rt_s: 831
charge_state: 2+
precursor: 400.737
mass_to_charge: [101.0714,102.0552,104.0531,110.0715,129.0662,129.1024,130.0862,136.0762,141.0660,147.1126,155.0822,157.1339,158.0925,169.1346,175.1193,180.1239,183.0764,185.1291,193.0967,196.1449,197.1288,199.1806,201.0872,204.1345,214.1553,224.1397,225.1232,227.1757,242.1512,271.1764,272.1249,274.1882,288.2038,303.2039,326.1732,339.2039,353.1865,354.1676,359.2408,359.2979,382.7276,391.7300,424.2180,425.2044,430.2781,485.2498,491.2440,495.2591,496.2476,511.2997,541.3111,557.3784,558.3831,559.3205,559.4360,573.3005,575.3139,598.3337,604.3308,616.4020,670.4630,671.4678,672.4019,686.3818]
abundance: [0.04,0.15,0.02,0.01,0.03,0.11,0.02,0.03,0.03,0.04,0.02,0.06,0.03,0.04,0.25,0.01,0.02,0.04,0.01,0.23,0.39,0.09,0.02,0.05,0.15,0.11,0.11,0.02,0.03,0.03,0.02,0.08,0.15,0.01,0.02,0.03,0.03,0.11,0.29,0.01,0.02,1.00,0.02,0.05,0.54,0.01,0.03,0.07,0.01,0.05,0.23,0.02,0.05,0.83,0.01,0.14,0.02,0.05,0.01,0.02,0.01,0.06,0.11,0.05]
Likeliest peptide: QLEAAIR
Assignment confidence: 0.99
Intensity explained: 71%; Backbone bonds with an ion: 6 of 6; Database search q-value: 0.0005; Stretches of unproven order: none
What each peak is:
a1: 101.07
immonium E: 102.06
int. AI-CO: 157.13
y1-NH3: 158.09
y1: 175.12
int. EA-H2O: 183.08
int. AI: 185.13
int. EA: 201.09
a2: 214.16
b2-H2O: 224.14
b2-NH3: 225.12
b2: 242.15
y2-NH3: 271.18
int. EAA: 272.12
y2: 288.20
b3-H2O: 353.19
b3-NH3: 354.17
y3: 359.24
p-H2O++: 391.73
b4-H2O: 424.22
b4-NH3: 425.20
y4: 430.28
b5-H2O: 495.26
y5-H2O: 541.31
y5: 559.32
y6: 672.40

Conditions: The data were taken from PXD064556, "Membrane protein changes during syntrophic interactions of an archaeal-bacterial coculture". Species in the dataset: Nitratidesulfovibrio vulgaris str. Hildenborough and Methanococcus maripaludis S2. The sample: treatment: monoculture; material: whole cells; medium: CCMA medium, anaerobic, 37 °C; time: stationary phase. Cleavage enzyme: trypsin. Setup: Orbitrap Exploris 480, HCD.